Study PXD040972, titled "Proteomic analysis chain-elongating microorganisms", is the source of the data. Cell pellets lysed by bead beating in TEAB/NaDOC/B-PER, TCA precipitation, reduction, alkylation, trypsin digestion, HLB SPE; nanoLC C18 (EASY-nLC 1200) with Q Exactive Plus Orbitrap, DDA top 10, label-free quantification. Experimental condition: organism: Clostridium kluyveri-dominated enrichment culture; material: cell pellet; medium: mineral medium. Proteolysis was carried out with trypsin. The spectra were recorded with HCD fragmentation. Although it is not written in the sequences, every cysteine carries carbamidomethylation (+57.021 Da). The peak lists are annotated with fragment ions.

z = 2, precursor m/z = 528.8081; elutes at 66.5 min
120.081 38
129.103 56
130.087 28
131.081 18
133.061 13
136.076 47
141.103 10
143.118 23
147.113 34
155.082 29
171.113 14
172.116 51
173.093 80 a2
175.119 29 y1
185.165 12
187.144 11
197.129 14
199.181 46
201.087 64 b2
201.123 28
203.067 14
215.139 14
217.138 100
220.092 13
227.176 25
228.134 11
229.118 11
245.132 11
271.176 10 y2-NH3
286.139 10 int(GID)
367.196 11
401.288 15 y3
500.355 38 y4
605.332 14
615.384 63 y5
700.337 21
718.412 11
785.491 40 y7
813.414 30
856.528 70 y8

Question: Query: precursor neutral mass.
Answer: Neutral mass: 1055.602 Da; formula: (m/z − 1.00728) × 2.

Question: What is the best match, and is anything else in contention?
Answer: AEAGIDVIIR
How sure: 99%
Runners-up: none

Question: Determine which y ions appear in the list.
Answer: y1, y3, y4, y5, y7 and y8.

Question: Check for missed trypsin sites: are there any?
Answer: Zero missed sites.